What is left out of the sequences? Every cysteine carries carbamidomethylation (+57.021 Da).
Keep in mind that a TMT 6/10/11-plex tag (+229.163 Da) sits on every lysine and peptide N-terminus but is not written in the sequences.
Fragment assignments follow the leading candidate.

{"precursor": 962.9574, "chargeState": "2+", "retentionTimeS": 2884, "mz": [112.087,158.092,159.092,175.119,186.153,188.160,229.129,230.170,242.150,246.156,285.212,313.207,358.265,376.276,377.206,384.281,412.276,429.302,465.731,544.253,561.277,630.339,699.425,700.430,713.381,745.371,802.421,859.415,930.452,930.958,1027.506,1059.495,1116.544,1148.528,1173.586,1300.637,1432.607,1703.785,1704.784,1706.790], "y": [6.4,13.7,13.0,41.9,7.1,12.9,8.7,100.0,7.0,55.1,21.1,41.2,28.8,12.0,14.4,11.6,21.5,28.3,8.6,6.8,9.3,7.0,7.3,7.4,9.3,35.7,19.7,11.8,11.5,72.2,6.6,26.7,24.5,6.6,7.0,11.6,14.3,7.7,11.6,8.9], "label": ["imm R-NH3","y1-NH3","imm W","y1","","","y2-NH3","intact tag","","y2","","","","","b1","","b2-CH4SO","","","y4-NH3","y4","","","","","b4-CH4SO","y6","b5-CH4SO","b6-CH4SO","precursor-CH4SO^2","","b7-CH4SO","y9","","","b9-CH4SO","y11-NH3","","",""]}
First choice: M[+15.9949]VW[+31.9898]DNAEIQWEAR [probable]
Modified residues: oxidation on M1 and dioxidation on W3 | Calculated mass: 1923.8988 Da | Matched intensity: 67% | Cleavages seen: 6 of 12 | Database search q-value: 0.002 | Precursor neutral mass: 1923.900 Da | Residues the ladder does not order: V2-D4, N5-E7, I8-Q9, W10-E11

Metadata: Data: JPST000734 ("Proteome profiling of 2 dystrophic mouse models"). The sample originates from Mus musculus. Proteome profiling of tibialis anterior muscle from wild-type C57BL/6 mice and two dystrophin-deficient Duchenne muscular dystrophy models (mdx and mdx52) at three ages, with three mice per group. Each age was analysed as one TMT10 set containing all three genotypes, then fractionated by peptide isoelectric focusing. Sample conditions: strain: C57BL/6 background; material: tibialis anterior muscle; health: mixed: healthy and Duchenne muscular dystrophy models; time: 16 weeks of age; multiplexed genotypes: wild type, mdx, mdx52 (3 mice each); fraction: IEF fraction 25. enzyme=trypsin. Mass spectrometer: Q Exactive. Fragmentation method: HCD.